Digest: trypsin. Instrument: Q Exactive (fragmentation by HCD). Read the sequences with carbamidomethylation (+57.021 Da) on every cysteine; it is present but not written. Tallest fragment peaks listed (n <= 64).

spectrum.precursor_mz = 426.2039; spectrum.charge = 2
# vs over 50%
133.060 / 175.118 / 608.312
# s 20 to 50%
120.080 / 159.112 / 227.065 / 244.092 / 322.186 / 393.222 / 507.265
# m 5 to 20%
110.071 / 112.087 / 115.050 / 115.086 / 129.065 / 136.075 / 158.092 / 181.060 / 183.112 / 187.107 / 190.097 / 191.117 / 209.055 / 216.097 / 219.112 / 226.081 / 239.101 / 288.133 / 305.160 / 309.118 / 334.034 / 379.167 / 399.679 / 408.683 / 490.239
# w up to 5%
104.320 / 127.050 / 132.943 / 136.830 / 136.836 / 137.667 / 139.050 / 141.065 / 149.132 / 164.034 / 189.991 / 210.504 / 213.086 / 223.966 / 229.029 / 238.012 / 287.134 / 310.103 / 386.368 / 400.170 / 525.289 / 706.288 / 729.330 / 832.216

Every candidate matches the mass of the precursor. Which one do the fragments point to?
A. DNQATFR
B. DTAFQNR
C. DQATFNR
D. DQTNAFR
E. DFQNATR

Choice D, DQTNAFR.

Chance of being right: 0.99
Fragment assignments:
imm R-NH3 112.087
imm F 120.080
y1-NH3+ 158.092
y1+ 175.118
int. AF-CO 191.117
a2+ 216.097
int. AF 219.112
b2-H2O+ 226.081
b2-NH3+ 227.065
b2+ 244.092
int. TNA 287.134
y2-NH3+ 305.160
y2+ 322.186
y3+ 393.222
y4-NH3+ 490.239
y4+ 507.265
y5+ 608.312